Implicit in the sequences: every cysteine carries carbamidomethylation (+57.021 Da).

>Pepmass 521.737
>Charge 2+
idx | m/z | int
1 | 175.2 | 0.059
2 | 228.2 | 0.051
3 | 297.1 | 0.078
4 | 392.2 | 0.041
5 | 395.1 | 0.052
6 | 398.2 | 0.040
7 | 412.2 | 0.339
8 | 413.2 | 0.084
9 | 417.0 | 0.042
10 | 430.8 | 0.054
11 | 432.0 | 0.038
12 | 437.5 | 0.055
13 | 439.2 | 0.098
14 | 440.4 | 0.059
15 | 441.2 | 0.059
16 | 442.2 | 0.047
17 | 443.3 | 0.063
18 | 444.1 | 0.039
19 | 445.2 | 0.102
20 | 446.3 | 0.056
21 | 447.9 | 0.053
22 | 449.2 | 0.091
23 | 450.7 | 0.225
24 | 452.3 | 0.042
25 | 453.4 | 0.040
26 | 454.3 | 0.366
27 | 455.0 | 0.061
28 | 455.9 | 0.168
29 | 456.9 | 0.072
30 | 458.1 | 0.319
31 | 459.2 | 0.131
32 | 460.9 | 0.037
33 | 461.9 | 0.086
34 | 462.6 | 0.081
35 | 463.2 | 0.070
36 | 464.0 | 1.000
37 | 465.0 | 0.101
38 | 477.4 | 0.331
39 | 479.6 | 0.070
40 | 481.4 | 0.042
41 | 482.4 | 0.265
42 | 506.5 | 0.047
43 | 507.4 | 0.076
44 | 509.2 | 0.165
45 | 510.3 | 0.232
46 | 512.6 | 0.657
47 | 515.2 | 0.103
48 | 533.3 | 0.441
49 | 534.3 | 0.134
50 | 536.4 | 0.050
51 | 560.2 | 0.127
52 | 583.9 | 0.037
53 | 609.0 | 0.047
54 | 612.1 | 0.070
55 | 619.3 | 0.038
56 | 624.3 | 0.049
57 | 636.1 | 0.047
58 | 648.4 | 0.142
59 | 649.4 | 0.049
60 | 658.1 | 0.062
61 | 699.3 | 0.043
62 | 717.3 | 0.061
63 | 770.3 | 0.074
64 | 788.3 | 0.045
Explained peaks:
175.2,y1 +R
533.3,y5
648.4,y6 +D
395.1,b3 +RAS[Phospho]
510.3,b4 +D
717.3,y7-98
297.1,b3-98
412.2,b4-98
699.3,b7-98
770.3,b8-98
512.6,precursor-18^2
413.2,b4-98 isotope
534.3,y5 isotope
649.4,y6 isotope
Assignment: RAS[Phospho]DSLSAR
Reliability: 99%
Modifications: phosphorylation on S3
Formula: C37H68N15O18P
Calculated mass: 1041.4604 Da
Cleavages seen: 3 of 8
Source protein: Phospholipid-transporting ATPase 11C (Atp11c, Q9QZW0)
Protein positions: 1103-1111
Taxon: Mus musculus
Observed mass: 1041.459 Da
Stretches of unproven order: R1-S3, S5-A8

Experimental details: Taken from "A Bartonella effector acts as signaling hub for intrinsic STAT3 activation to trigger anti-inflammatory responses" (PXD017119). The sample derives from Mus musculus. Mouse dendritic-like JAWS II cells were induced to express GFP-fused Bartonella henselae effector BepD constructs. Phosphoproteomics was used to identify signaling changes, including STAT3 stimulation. Recorded for this sample: strain: JAWS II; extract: TiO2 phosphopeptide enrichment. Instrument | LTQ Orbitrap Elite. Fragment m/z values are accurate only to about 0.5.